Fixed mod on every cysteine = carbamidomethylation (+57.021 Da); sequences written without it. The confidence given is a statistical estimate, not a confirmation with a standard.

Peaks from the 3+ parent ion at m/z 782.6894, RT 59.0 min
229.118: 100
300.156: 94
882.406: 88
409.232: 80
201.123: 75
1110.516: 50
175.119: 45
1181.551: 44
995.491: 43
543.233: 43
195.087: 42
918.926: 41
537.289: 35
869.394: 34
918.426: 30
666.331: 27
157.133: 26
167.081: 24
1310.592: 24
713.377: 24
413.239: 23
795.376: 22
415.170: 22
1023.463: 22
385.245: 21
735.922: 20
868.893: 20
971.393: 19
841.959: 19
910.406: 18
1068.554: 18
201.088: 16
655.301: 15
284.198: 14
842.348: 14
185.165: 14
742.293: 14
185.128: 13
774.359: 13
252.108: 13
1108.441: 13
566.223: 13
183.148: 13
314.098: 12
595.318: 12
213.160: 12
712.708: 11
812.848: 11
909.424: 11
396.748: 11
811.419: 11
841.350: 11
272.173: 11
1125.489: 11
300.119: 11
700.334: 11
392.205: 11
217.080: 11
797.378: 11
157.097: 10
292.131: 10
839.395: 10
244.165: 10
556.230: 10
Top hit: VEAIVIS(ph)DEEADLSEEQPHR (confident)
Calculated mass: 2345.0424 Da | Bonds covered: 13 of 19 | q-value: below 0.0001 | From protein: Zinc finger and BTB domain-containing protein 3 (Zbtb3, Q91X45) | Protein positions: 302-321 | Organism: Mus musculus | Observed mass: 2345.046 Da
Fragment matches: 229.118 (b2), 300.156 (b3), 882.406 (y7), 409.232 (y3), 201.123 (a2), 1110.516 (y9), 175.119 (y1), 1181.551 (y10), 995.491 (y8), 918.926 (y16-H3PO4^2+ isotope), 537.289 (y4), 869.394 (y15-H3PO4^2+ isotope), 918.426 (y16-H3PO4^2+), 666.331 (y5), 157.133 (int(AI-CO)), 1310.592 (y11), 413.239 (b4), 795.376 (y6), 385.245 (a4), 868.893 (y15-H3PO4^2+), 201.088 (int(EA)), 284.198 (int(AIV)), 185.165 (int(IV-CO)), 185.128 (int(AI)), 213.160 (int(IV)), 392.205 (y3-NH3), 217.080 (int(SE))

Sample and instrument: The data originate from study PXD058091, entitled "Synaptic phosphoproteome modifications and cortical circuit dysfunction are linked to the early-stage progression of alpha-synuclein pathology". In terms of species, the sample is from Mus musculus. Recorded for this sample: strain: C57; material: sensorimotor cortex homogenate; treatment: alpha-synuclein preformed fibrils; time: 3 months post-injection; extract: phosphopeptide enrichment (PolyMAC). Peptides were generated by digestion with trypsin. Peptides were fragmented with HCD and the spectra were recorded on Orbitrap Fusion Lumos.